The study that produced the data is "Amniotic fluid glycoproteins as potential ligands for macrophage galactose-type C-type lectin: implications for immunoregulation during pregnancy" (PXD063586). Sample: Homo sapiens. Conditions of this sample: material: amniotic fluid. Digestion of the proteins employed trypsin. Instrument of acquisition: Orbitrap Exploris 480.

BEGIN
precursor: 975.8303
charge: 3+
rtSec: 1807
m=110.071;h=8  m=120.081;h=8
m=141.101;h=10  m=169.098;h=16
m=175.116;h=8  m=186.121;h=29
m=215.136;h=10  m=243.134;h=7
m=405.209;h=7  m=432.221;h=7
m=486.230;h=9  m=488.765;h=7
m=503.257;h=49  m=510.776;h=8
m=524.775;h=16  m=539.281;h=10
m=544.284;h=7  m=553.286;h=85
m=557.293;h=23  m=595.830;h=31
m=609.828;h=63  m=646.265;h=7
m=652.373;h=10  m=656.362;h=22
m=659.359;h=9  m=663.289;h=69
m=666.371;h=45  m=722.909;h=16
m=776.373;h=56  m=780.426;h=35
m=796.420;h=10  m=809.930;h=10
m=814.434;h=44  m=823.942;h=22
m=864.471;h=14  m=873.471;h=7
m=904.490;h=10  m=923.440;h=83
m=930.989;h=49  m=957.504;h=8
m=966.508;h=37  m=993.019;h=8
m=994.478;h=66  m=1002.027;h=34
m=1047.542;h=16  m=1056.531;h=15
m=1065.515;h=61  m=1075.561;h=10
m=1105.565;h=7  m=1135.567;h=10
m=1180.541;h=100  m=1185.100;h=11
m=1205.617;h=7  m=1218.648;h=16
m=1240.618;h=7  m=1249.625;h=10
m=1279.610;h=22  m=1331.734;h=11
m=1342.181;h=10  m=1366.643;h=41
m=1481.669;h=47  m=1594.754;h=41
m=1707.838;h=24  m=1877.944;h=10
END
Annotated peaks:
- imm(H), 110.071
- imm(F), 120.081
- b2, 243.134
- y5-NH3, 486.230
- y5, 503.257
- b9++, 524.775
- b4-H2O, 539.281
- b10-H2O++, 544.284
- b10++, 553.286
- b4, 557.293
- b11++, 609.828
- y6-NH3, 646.265
- b5, 656.362
- y6, 663.289
- b12++, 666.371
- b13++, 722.909
- y7, 776.373
- b14++, 780.426
- b7-H2O, 796.420
- b7, 814.434
- b15++, 823.942
- b16-H2O++, 864.471
- b16++, 873.471
- y8, 923.440
- b17++, 930.989
- b18-H2O++, 957.504
- b18++, 966.508
- b19-H2O++, 993.019
- y9, 994.478
- b19++, 1002.027
- y20++, 1056.531
- y10, 1065.515
- b20++, 1075.561
- b10, 1105.565
- y22++, 1135.567
- y11, 1180.541
- y23++, 1185.100
- b11, 1218.648
- y24-H2O++, 1240.618
- y24++, 1249.625
- y12, 1279.610
- b12, 1331.734
- y25++, 1342.181
- y13, 1366.643
- y14, 1481.669
- y15, 1594.754
- y16, 1707.838
- y18, 1877.944
Best hit: LEK(+57.02)EVGTPHGIILDSVDAAFIC(+57.02)PGSSR
Assignment confidence: 50%
Also possible: (+57.02)-LEKEVGTPHGIILDSVDAAFIC(+57.02)PGSSR, 15%; LEKE(+57.02)VGTPHGIILDSVDAAFIC(+57.02)PGSSR, 5%; something else, 30%
The doubt is over which residue is modified.